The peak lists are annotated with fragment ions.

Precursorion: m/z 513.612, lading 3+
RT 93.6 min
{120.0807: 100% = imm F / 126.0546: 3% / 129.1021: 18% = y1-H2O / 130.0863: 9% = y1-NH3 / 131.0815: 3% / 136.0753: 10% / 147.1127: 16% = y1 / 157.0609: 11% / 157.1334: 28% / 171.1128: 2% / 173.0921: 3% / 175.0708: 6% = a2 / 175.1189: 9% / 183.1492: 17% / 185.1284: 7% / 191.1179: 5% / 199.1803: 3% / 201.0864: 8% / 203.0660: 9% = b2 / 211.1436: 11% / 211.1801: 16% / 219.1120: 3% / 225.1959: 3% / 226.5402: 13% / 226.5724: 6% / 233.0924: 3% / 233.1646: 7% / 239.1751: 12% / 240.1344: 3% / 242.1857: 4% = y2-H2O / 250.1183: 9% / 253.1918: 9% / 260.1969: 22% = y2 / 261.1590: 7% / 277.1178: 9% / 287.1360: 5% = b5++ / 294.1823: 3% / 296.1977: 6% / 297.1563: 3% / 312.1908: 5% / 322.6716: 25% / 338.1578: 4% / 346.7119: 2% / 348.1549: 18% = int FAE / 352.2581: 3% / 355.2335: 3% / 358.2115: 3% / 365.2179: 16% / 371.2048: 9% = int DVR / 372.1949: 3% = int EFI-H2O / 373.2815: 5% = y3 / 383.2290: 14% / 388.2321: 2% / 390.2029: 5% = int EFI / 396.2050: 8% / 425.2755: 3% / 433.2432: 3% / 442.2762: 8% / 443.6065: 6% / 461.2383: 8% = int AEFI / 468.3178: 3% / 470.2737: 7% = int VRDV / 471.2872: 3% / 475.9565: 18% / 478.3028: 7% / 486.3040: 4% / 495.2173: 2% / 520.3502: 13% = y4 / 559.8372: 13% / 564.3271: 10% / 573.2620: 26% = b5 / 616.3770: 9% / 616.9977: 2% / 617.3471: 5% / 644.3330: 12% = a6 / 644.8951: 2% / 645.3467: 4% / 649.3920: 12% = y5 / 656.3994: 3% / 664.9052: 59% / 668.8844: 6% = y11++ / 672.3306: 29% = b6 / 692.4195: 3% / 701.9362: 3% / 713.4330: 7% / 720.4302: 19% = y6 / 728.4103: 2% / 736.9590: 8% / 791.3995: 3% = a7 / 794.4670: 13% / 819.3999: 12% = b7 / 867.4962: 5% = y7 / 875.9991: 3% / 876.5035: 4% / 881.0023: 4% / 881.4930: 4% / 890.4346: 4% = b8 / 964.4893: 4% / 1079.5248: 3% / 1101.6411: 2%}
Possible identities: {"SDVRDVFAEFIIK": "very high"}
Mods: none; Formula: C71H111N17O21; Matched intensity: 42%; Cleavages seen: 9 of 12; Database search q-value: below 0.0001; Protein: Uncharacterized protein (Ferpe_1335, H9UD19); Protein's organism: Fervidobacterium pennivorans; Observed mass: 1537.814 Da

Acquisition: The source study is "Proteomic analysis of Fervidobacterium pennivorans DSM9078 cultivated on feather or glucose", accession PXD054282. The specimen is from Fervidobacterium pennivorans DSM 9078. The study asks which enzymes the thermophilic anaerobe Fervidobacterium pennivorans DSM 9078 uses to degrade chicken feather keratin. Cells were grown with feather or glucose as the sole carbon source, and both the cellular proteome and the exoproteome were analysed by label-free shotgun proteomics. Recorded for this sample: strain: DSM 9078; genome: CP003260. Proteolysis was carried out with trypsin. Note that the instrument was Orbitrap Exploris 480.